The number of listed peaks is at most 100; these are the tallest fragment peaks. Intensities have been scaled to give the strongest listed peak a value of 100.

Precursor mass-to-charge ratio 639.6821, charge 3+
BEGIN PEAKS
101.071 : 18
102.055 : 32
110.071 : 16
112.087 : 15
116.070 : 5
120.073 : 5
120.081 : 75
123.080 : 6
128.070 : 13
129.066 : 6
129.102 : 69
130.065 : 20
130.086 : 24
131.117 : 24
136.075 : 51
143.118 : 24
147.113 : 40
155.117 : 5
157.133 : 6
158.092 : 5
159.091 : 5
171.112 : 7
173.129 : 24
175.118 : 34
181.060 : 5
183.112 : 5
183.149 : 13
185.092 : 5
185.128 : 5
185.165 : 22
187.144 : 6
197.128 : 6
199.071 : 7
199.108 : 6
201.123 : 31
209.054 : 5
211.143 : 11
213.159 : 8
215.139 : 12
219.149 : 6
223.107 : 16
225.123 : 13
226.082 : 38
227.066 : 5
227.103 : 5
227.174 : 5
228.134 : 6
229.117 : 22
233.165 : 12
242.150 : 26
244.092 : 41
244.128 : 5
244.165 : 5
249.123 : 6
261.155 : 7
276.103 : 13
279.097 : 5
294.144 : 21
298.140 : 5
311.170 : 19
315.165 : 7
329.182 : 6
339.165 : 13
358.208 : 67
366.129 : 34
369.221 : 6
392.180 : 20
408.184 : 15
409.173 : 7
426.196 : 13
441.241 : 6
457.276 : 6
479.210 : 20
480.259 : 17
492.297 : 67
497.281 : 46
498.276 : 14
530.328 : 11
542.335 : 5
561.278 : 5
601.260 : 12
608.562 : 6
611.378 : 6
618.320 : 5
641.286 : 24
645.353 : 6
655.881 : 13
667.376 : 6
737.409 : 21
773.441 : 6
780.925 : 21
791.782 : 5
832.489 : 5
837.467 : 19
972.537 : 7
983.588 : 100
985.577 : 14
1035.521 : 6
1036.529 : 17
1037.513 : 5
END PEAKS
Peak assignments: y1 +K 147.11, y6 530.33, y7 +N(+0.98) 645.35, y8 +K 773.44, y10 +PL 983.59, y10++ 492.30, y13++ +DLV 655.88, y14++ +Y 737.41, y15++ +S 780.93, y16++ +L 837.47, b2 +EN 244.09, y1-H2O 129.10, y1-NH3 130.09, b2-H2O 226.08, b2-NH3 227.07, b3-H2O 339.17, b4-H2O 426.20, a1 102.06, a3 329.18, NLS internal 315.17, SYD internal 366.13, YDL internal 392.18, LSYD internal 479.21, imm(Y) 136.08
Candidate: ENLSYDLVPLKN(+0.98)GGVGIK - near certain
Precursor error: -0.5 ppm
Intensity explained: 41%
Bond coverage: 9 of 17
From protein: Heat shock protein 105 kDa (HSPH1, Q92598)
Location: 85-102
Precursor neutral mass: 1916.024 Da

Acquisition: This sample is of Homo sapiens origin. The sample: strain: primary erythroid progenitor (CFU-E) cells; material: whole cell lysate; clinical group: healthy donor; treatment: unstimulated, growth factor deprived; method: label-free LC-MS/MS, Q Exactive. The protease used was trypsin. Frag. method: HCD.